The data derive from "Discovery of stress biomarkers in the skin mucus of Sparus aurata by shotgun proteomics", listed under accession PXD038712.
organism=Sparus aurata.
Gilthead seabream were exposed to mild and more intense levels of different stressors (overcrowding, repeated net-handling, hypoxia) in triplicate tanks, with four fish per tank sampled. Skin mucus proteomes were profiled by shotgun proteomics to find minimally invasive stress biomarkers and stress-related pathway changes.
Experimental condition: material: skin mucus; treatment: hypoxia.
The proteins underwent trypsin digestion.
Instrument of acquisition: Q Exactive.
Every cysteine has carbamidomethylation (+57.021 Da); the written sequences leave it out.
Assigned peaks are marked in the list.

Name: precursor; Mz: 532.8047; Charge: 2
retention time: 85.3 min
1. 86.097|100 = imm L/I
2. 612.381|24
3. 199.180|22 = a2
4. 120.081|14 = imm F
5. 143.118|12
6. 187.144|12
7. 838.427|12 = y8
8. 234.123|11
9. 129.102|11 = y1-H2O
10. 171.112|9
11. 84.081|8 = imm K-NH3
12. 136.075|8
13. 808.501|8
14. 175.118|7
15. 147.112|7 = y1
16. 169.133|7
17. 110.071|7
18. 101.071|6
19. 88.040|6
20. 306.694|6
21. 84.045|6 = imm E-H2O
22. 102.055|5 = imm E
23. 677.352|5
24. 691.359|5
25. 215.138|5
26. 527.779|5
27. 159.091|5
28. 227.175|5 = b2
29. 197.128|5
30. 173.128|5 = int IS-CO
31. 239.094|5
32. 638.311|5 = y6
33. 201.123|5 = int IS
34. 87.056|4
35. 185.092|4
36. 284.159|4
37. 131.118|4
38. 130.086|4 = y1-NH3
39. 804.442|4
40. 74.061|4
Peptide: IISIFSGAEK (prob. 90%)
Modified residues: none
Calculated monoisotopic mass: 1063.5914 Da
Precursor mass error: +3.3 ppm
Bonds covered: 3 of 9
Species: Sparus aurata